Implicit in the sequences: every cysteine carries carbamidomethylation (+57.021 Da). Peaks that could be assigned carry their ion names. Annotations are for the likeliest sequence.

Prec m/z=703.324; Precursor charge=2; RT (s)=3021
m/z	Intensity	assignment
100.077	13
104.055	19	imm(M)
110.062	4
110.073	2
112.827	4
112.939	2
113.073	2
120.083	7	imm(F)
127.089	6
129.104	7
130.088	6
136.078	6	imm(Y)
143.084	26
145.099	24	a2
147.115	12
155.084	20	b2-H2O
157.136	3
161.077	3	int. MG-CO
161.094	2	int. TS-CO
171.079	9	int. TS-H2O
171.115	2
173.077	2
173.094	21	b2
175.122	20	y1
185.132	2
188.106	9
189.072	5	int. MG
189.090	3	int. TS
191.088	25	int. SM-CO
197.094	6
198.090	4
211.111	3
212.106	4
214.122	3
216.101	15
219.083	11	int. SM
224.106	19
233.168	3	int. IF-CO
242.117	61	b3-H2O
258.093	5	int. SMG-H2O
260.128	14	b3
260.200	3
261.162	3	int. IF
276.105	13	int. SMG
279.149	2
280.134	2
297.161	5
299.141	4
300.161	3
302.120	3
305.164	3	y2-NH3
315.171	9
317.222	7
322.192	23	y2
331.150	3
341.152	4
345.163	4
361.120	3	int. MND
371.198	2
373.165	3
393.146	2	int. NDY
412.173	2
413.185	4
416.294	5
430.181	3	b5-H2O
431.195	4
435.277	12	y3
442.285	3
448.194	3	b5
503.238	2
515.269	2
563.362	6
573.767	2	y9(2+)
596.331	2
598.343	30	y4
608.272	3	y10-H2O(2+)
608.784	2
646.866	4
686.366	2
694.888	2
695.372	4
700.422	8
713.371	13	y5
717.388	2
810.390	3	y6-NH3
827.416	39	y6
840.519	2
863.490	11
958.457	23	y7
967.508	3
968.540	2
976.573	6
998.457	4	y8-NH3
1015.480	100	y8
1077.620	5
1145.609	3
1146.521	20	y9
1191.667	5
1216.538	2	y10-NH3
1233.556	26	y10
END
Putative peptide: ATSMGMNDYIFR
Match probability: 0.99
Molecular formula: C60H92N16O19S2; Calculated mass: 1404.6166 Da; Share of listed intensity explained: 66%; Bonds covered: 10 of 11; Stretches of unproven order: A1-T2

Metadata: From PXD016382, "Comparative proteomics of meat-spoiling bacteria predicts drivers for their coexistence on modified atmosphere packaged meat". Sample conditions: material: bacterial cells; medium: meat simulation medium; time: exponential growth phase. Digestion enzyme: trypsin. Tandem mass spectra were obtained on Q Exactive HF-X by means of HCD fragmentation.